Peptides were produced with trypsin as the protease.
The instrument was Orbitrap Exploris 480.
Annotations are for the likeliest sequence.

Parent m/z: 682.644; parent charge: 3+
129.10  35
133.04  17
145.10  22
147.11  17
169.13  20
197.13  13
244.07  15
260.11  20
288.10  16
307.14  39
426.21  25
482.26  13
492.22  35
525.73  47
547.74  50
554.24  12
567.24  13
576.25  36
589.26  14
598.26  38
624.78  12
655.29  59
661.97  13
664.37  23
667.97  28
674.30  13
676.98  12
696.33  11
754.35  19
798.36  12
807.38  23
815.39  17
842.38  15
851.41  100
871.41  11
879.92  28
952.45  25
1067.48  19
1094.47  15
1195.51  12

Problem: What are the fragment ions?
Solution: 147.11 is y1+ +K, 307.14 is y2+ +C(cam), 492.22 is y4+ +GQ, 655.29 is y5+ +Y, 754.35 is y6+ +V, 851.41 is y7+ +P, 426.21 is y7++, 952.45 is y8+ +T, 1067.48 is y9+ +D, 815.39 is y14++, 879.92 is y15++ +E, 288.10 is b2+ +(+26)-TC(cam), 842.38 is b7+, 1094.47 is b9+ +HD, 547.74 is b9++, 1195.51 is b10+ +T, 598.26 is b10++, 696.33 is b12++ +PV, 129.10 is y1-H2O+, 871.41 is y15-NH3++, 589.26 is b10-H2O++, 260.11 is a2+, 169.13 is int PV-CO, 197.13 is int PV, 133.04 is Imm-C(cam)

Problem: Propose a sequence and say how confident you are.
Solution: (+26)-TC(cam)EARPTHDTPVYGQC(cam)K (prob. 85%)

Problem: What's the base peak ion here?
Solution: The peak at m/z 851.41 comes from y7+, that is, the last 7 residues (PVYGQCK), charge 1+.

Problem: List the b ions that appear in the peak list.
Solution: b2, b7, b9, b10 and b12.